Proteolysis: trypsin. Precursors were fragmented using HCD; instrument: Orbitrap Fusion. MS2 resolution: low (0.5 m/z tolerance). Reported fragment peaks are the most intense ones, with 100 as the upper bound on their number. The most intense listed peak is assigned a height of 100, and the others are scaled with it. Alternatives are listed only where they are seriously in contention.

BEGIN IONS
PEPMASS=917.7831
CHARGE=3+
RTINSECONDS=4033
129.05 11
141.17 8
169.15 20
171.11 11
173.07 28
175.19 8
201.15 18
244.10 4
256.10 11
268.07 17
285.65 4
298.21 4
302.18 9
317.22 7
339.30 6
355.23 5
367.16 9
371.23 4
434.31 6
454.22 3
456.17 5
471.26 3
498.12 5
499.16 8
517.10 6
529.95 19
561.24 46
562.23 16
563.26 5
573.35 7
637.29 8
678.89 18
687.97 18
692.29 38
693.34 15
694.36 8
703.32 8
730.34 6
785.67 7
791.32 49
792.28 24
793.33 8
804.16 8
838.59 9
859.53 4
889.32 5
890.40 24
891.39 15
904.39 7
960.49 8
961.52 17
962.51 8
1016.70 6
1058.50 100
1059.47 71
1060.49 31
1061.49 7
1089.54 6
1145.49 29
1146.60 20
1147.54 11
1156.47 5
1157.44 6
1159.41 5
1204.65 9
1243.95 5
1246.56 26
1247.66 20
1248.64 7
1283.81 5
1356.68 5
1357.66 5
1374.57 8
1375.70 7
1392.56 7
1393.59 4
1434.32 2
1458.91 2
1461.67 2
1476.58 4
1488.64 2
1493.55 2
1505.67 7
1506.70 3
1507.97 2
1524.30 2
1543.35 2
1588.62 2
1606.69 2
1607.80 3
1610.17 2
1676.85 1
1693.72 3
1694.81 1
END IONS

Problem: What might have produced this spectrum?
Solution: TVTSQWKEEDSTLTSPAVVMPTMGR - near certain, 99%

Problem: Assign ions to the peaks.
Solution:
  173.07 a2
  175.19 y1
  201.15 b2
  302.18 b3
  371.23 b4-H2O
  499.16 b5-H2O
  517.10 b5
  529.95 y10 2+
  561.24 y5
  562.23 y5 iso1
  573.35 y11 2+
  687.97 b12-H2O 2+
  692.29 y6
  693.34 y6 iso1
  703.32 b6
  791.32 y7
  792.28 y7 iso1
  804.16 b14 2+
  838.59 b15-H2O 2+
  890.40 y8
  891.39 y8 iso1
  960.49 b8
  961.52 y9
  962.51 y9 iso1
  1058.50 y10
  1059.47 y10 iso1
  1089.54 b9
  1145.49 y11
  1146.60 y11 iso1
  1204.65 b10
  1246.56 y12
  1247.66 y12 iso1
  1374.57 b12-H2O
  1375.70 b12-H2O iso1
  1392.56 b12
  1393.59 b12 iso1
  1488.64 b13-NH3
  1505.67 b13
  1506.70 b13 iso1
  1606.69 b14
  1693.72 b15
  1694.81 b15 iso1

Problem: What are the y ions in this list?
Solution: y1, y5, y6, y7, y8, y9, y10, y11 and y12.

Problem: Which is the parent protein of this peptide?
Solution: Methylmalonate-semialdehyde/malonate-semialdehyde dehydrogenase [acylating], mitochondrial (aldh6a1.L, Q2VPL8), residues 499 to 523 (not unique: other genes encoding it, 3).

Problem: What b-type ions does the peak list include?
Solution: b2, b3, b5, b6, b8, b9, b10, b12, b13, b14 and b15.

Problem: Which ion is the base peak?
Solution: That's y10 at m/z 1058.50, in other words the last 10 residues (PAVVMPTMGR), charge 1+.